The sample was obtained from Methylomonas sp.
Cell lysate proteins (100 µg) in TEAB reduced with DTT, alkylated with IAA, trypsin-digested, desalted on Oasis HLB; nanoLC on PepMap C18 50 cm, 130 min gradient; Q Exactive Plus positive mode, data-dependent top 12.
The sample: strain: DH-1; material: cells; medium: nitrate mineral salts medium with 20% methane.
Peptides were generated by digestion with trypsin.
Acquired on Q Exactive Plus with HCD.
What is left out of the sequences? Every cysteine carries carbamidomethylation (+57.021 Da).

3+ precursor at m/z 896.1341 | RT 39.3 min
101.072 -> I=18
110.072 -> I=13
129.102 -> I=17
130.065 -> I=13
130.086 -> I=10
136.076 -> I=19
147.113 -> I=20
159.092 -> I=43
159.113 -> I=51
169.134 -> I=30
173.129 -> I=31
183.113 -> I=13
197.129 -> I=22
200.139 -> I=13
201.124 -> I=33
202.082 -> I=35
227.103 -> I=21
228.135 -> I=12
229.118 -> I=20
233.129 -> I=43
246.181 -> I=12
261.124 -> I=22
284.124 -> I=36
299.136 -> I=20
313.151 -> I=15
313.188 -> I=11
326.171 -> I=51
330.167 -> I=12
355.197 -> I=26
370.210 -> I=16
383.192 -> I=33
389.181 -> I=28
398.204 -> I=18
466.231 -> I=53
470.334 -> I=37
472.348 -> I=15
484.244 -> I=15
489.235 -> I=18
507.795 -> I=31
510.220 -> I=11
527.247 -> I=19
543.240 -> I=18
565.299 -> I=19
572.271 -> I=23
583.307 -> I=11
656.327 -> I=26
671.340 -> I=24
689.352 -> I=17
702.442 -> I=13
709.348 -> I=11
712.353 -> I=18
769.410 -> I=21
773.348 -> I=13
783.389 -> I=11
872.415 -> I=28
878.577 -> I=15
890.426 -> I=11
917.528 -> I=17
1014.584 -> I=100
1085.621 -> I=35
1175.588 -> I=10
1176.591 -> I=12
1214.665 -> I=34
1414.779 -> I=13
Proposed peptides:
1. SNPVEYTVPEGVTVEAPSQTELLVK (prob. 0.99)
Molecular formula: C119H192N28O42; Calculated monoisotopic mass: 2685.3749 Da; Explained intensity: 53%; Protein match: Large ribosomal subunit protein uL6 (rplF, A0A291INQ8); Specificity: one end was not made by the enzyme
Peaks accounted for: 101.072: immonium Q, 129.102: y1-H2O, 130.086: y1-NH3, 136.076: immonium Y, 147.113: y1, 202.082: b2, 246.181: y2, 284.124: internal PEG, 299.136: b3, 313.151: internal PSQ, 326.171: internal PVE, 330.167: internal TVE, 370.210: a4, 383.192: internal VPEG, 398.204: b4, 472.348: y4, 484.244: internal PEGVT, 489.235: internal PVEY, 507.795: y9²⁺, 510.220: b5-NH3, 527.247: b5, 543.240: internal PSQTE, 583.307: internal PEGVTV, 656.327: internal PSQTEL, 689.352: internal PVEYTV, 702.442: y6, 773.348: b7-H2O, 872.415: b8-H2O, 890.426: b8, 917.528: y8, 1014.584: y9, 1085.621: y10, 1214.665: y11, 1414.779: y13